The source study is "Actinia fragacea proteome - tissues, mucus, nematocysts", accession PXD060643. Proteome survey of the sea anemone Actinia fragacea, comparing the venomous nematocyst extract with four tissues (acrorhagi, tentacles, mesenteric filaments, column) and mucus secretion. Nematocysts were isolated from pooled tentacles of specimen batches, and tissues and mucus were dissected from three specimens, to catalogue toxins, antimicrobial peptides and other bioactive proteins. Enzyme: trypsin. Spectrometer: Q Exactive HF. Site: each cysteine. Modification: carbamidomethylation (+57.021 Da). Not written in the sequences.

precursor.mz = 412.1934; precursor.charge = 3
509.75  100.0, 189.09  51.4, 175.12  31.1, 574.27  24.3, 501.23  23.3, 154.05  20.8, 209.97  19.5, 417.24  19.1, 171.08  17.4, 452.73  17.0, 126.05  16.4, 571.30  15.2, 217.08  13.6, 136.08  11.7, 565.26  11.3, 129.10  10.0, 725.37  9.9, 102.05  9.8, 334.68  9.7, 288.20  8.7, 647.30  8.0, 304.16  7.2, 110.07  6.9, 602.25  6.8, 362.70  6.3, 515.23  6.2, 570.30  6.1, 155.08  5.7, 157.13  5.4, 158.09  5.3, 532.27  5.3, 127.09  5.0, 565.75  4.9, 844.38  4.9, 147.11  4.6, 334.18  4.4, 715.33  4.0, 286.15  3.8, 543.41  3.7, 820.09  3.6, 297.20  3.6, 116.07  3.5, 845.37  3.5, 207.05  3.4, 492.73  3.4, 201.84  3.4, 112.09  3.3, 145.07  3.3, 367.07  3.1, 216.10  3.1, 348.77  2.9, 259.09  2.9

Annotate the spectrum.
175.12 [y1 +R]; 304.16 [y2 +E]; 417.24 [y3 +L]; 532.27 [y4 +D]; 647.30 [y5 +D]; 452.73 [y7^2 +TR]; 509.75 [y8^2 +N]; 574.27 [y9^2 +E]; 217.08 [b2 +SE]; 158.09 [y1-17]; 286.15 [y2-18]; 501.23 [y8-17^2]; 565.26 [y9-18^2]; 565.75 [y9-17^2]; 189.09 [a2]; 216.10 [NT internal]; 102.05 [imm(E)]; 112.09 [imm(R-17)]

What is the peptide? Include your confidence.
{"SENTRDDLER": "99%"}

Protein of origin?
Major antigen-like (LOC116302485, A0A6P8ILG1, Actinia tenebrosa), residues 498 to 507.